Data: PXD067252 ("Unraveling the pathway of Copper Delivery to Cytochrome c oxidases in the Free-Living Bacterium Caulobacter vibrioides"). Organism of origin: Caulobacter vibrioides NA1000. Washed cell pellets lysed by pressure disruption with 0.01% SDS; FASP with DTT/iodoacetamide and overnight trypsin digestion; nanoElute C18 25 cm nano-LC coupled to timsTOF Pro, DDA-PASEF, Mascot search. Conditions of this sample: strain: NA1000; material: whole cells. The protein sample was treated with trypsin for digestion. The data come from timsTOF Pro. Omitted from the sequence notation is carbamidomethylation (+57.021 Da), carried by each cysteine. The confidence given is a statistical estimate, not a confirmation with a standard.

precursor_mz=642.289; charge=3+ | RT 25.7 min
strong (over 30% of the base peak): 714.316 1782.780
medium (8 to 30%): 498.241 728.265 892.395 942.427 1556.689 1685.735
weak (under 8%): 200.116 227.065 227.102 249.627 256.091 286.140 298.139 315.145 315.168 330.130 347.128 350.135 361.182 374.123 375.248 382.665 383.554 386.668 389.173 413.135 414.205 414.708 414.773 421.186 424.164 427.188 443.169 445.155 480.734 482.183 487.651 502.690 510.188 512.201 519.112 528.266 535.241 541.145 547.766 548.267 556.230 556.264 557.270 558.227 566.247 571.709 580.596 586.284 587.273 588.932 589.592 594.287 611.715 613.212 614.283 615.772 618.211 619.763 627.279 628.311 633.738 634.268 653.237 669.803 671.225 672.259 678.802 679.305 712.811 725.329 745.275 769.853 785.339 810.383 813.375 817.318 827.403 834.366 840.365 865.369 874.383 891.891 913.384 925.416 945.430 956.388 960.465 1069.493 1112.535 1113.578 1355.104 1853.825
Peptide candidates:
1. AAPEAEEDGLDISEHGER (confidence 99%)
Chemical formula: C78H121N23O34
Monoisotopic mass: 1923.8446 Da
Backbone bonds with an ion: 14 of 17
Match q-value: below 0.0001
Residues the ladder does not order: A5-E6, G16-R18
What each peak is:
int(PE): 227.102
y4++: 249.627
int(DGL): 286.140
int(APE): 298.139
int(EAE): 330.130
y3: 361.182
int(EED): 374.123
y7++: 414.205
int(AEED): 445.155
y4: 498.241
y9++: 528.266
y10-H2O++: 547.766
y10-NH3++: 548.267
y11++: 614.283
y5: 627.279
y12-H2O++: 669.803
y12++: 678.802
y12++ iso1: 679.305
y6: 714.316
y14-H2O++: 769.853
y7-NH3: 810.383
y7: 827.403
y15-H2O++: 834.366
y16++: 891.891
y16++ iso1: 892.395
y8-NH3: 925.416
y8: 942.427
y10: 1112.535
y14: 1556.689
y15: 1685.735
y16: 1782.780
y17: 1853.825